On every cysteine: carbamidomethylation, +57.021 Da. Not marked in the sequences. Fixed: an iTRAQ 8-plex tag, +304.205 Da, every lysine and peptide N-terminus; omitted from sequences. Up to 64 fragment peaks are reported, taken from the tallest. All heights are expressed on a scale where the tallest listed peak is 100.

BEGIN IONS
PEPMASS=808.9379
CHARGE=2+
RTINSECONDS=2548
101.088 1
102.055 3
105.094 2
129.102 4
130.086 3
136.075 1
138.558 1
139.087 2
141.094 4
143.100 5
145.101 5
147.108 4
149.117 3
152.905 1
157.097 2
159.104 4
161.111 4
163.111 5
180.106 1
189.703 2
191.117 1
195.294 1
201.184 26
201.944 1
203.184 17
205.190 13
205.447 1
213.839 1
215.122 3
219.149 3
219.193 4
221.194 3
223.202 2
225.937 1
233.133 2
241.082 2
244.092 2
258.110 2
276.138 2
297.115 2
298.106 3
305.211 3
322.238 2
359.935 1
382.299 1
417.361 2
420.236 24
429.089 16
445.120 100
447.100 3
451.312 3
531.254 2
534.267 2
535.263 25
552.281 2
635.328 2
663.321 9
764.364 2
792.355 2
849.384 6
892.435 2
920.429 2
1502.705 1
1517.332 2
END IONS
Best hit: DDQEGAFVK
Certainty: 99%
Lower-ranked matches: n/a
PTMs: only the fixed ones | Calculated monoisotopic mass: 1615.8667 Da | Error: -3.4 ppm
Marked peaks:
mz,ion
102.055,imm. E
305.211,tag ion
420.236,b1
451.312,y1
535.263,b2
635.328,a3
663.321,b3
764.364,a4
792.355,b4
849.384,b5
892.435,a6
920.429,b6

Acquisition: Sample organism: Rattus rattus. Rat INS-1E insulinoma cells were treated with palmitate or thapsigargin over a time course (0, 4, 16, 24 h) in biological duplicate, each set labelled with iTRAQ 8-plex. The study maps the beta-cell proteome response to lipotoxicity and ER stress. Experimental condition: material: INS-1E insulinoma cells; strain: INS-1E. The protease used was trypsin. Instrument: LTQ Orbitrap Velos, HCD.